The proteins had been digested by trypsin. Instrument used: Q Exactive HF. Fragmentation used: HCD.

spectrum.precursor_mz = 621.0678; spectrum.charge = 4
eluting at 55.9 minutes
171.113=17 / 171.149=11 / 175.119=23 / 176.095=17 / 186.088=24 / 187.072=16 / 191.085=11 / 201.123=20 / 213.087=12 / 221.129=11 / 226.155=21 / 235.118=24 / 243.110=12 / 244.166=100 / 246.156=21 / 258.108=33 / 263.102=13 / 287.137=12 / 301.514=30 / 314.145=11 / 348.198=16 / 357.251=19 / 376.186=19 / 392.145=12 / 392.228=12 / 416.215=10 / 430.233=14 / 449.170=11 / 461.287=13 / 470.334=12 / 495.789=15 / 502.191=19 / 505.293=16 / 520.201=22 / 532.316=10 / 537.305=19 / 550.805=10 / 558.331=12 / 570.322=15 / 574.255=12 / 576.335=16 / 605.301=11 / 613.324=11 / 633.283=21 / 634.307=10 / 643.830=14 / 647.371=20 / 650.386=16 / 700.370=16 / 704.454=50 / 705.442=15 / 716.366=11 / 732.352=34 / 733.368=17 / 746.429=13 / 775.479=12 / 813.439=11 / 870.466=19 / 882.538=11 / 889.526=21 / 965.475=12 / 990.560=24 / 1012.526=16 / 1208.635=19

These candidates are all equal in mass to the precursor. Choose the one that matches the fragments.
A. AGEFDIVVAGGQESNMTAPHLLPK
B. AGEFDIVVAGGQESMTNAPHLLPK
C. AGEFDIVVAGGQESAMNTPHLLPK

It is B, AGEFDIVVAGGQESMTNAPHLLPK.

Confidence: near certain
Peak assignments: 186.088 int. AGG, 226.155 y2-H2O, 243.110 int. GGQ, 244.166 y2, 258.108 b3, 287.137 int. TNA, 314.145 int. AGGQ, 357.251 y3, 376.186 int. FDI, 392.145 int. EFD, 449.170 int. ESMT, 461.287 int. PHLL, 470.334 y4, 495.789 y9++, 502.191 b5-H2O, 520.201 b5, 633.283 b6, 704.454 y6, 732.352 b7, 733.368 y13++, 775.479 y7, 889.526 y8, 990.560 y9, 1208.635 y11